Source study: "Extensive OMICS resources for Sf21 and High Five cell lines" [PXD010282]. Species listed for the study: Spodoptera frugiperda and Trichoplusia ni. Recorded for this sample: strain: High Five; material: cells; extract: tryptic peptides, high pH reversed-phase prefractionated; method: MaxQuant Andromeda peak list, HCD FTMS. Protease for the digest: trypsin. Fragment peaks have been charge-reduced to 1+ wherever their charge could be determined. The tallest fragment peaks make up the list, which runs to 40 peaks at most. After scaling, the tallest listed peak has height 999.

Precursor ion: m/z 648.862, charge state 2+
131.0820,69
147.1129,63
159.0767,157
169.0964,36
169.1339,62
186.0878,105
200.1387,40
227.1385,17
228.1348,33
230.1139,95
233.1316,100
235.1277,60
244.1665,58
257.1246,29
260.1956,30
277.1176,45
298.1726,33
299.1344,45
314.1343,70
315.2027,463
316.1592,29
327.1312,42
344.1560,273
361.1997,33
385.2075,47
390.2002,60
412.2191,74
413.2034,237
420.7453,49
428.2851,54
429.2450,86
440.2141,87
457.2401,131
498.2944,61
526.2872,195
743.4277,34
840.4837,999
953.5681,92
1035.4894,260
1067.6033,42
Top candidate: SAANIPTDVIPAK
Match confidence: confident, 99%
Next best: nothing close
Modified residues: none
Formula: C57H97N15O19
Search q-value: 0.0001
Ions assigned:
131.0820,69 a2
147.1129,63 y1
159.0767,157 b2
169.0964,36 internal PA
169.1339,62 ?
186.0878,105 internal AN
200.1387,40 y2-H2O
227.1385,17 ?
228.1348,33 internal NI
230.1139,95 b3
233.1316,100 ?
235.1277,60 ?
244.1665,58 ?
257.1246,29 internal AAN
260.1956,30 ?
277.1176,45 ?
298.1726,33 y3-NH3
299.1344,45 ?
314.1343,70 internal PTD
315.2027,463 y3
316.1592,29 a4
327.1312,42 b4-NH3
344.1560,273 b4
361.1997,33 ?
385.2075,47 ?
390.2002,60 ?
412.2191,74 ?
413.2034,237 internal PTDV
420.7453,49 y8++
428.2851,54 y4
429.2450,86 a5
440.2141,87 b5-NH3
457.2401,131 b5
498.2944,61 ?
526.2872,195 internal PTDVI
743.4277,34 y7
840.4837,999 y8
953.5681,92 y9
1035.4894,260 ?
1067.6033,42 y10